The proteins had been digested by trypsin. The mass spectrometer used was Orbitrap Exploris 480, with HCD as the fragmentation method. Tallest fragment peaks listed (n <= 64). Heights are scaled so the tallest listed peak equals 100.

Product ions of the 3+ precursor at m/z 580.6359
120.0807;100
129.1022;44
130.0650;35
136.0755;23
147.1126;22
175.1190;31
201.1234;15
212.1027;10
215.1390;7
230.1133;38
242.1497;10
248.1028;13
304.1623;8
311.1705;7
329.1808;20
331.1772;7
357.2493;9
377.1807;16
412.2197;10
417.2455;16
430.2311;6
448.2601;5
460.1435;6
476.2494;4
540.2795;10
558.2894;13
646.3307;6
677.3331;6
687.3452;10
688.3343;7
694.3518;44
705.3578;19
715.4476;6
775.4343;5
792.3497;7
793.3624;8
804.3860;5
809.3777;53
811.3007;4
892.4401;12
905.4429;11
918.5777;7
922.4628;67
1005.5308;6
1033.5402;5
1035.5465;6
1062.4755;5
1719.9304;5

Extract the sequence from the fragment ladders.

With m/z 580.6359 and charge 3+, the precursor has a neutral mass of 1738.886 Da.

Beginning at water plus a proton (19.018), read the y ions from the C-terminus:
y1 175.1190: +156.1012 = R
y2 304.1623: +129.0433 = E
y3 417.2455: +113.0832 = L/I
y5 694.3518: +277.1063 = a gap, perhaps N + Y
y6 809.3777: +115.0259 = D
y7 922.4628: +113.0851 = L/I
y8 1035.5465: +113.0837 = L/I
From: last y ion; to: whole peptide (MH+); difference: 704.35 = a gap of unknown composition

Here is the b series, read from the N-terminus and starting from a proton (1.007):
b2 230.1133: +229.1060 = a gap, perhaps Q + T
b3 329.1808: +99.0675 = V
b4 430.2311: +101.0503 = T
b5 558.2894: +128.0583 = Q
b6 705.3578: +147.0684 = F

From these steps alone: [229.1060]VTQFLLD[277.1063]LER. Leu and Ile weigh the same, so both are written L.

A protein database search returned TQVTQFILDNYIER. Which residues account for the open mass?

Gap 229.1060 -> TQ (229.106)
Gap 277.1063 -> NY (277.106)
Calculated mass 1738.889 Da; observed 1738.886 Da.

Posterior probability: 0.99
Fragment ions: 120.0807: imm(F), 136.0755: imm(Y), 175.1190: y1, 201.1234: int VT, 212.1027: b2-H2O, 230.1133: b2, 304.1623: y2, 311.1705: b3-H2O, 329.1808: b3, 377.1807: int TQF, 412.2197: b4-H2O, 417.2455: y3, 430.2311: b4, 476.2494: int VTQF, 540.2795: b5-H2O, 558.2894: b5, 687.3452: b6-H2O, 688.3343: b6-NH3, 694.3518: y5, 705.3578: b6, 792.3497: y6-NH3, 809.3777: y6, 905.4429: y7-NH3, 922.4628: y7, 1035.5465: y8